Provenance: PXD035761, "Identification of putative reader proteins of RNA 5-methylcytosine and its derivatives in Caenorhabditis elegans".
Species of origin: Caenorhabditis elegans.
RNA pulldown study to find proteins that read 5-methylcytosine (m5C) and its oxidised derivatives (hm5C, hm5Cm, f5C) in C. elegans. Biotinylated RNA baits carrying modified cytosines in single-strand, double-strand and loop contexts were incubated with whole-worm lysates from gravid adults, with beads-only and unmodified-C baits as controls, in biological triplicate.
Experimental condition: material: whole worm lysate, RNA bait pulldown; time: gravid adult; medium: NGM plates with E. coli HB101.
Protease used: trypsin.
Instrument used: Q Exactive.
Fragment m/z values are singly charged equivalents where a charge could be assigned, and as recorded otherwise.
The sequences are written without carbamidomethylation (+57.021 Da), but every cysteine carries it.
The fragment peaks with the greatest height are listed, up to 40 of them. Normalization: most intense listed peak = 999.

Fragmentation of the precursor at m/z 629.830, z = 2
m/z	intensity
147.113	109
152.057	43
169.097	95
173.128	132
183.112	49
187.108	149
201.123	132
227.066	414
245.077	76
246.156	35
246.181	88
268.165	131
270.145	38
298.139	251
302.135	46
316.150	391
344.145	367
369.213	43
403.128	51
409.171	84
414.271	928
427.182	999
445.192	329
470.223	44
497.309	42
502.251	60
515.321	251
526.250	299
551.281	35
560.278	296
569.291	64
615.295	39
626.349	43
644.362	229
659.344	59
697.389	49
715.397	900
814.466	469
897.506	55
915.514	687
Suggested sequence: [Acetyl]-SDVTVAETPAVK
Confidence: confident
Modified residues: acetylation on the N-terminus
Monoisotopic mass: 1257.6452 Da
Intensity explained: 86%
Bonds covered: 9 of 11
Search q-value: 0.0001
Source protein: Histone H1.2 (hil-2, P15796)
Taxon: Caenorhabditis elegans
Order not fixed by the main ion series: S1-D2, P9-A10
Assigned peaks: 147.113 [y_1]; 246.181 [y_2]; 414.271 [y_4]; 515.321 [y_5]; 644.362 [y_6]; 715.397 [y_7]; 814.466 [y_8]; 915.514 [y_9]; 245.077 [b_2]; 344.145 [b_3]; 445.192 [b_4]; 615.295 [b_6]; 497.309 [y_5-H2O]; 626.349 [y_6-H2O]; 697.389 [y_7-H2O]; 897.506 [y_9-H2O]; 227.066 [b_2-H2O]; 427.182 [b_4-H2O]; 526.250 [b_5-H2O]; 316.150 [a_3]; 169.097 [int PA]; 173.128 [int VT-CO]; 183.112 [int VT-H2O]; 201.123 [int VT]; 268.165 [int PAV]; 270.145 [int TPA]; 302.135 [int AET]; 369.213 [int TPAV]